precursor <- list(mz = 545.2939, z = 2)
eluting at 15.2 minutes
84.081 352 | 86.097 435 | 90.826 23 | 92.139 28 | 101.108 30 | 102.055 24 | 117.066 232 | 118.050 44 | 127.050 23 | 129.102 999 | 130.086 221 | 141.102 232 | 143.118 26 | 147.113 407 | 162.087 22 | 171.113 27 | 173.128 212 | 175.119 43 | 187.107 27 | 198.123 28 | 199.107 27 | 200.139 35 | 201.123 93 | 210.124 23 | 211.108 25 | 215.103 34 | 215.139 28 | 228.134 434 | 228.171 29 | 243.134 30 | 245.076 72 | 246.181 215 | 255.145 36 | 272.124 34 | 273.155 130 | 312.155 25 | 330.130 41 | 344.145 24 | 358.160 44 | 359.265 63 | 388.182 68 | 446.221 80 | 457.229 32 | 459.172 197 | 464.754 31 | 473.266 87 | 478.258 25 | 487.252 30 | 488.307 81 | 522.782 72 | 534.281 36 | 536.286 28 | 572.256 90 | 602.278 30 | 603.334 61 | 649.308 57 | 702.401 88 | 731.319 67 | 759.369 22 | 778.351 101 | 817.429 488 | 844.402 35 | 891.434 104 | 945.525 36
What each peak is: K-NH3 immonium = 84.081; L/I immonium = 86.097; K immonium = 101.108; E immonium = 102.055; a(1) = 117.066; y(1)-H2O = 129.102; y(1)-NH3 = 130.086; y(1) = 147.113; int DV-CO = 187.107; int DV = 215.103; int EI-CO = 215.139; y(2)-H2O = 228.171; int EI = 243.134; int DE = 245.076; y(2) = 246.181; b(2)-H2O = 255.145; b(2) = 273.155; int DVD = 330.130; int VDE = 344.145; int DEI = 358.160; y(3) = 359.265; b(3) = 388.182; int VDEI = 457.229; int DVDE = 459.172; y(8)-NH3^2+ = 464.754; y(8)^2+ = 473.266; b(4) = 487.252; y(4) = 488.307; precursor-H2O^2+ = 536.286; b(5) = 602.278; y(5) = 603.334; y(6) = 702.401; b(6) = 731.319; y(7) = 817.429; b(7) = 844.402; y(8) = 945.525
Best match: [Carbamidomethyl]-SKDVDEIVK (fairly high, 85%)
Modifications: carbamidomethylation on the N-terminus | Molecular formula: C46H80N12O18 | Calculated monoisotopic mass: 1088.5714 Da | Precursor error: +1.7 ppm | Matched intensity: 71% | Cleavages seen: 8 of 8 | Protein match: Malic protein NAD-binding protein (Cthe_0344, A3DCA3) | Order not shown by the fragments: none

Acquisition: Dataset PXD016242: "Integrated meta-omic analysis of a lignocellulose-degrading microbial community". Protease for the digest: trypsin. Run on Q Exactive, fragmented with HCD.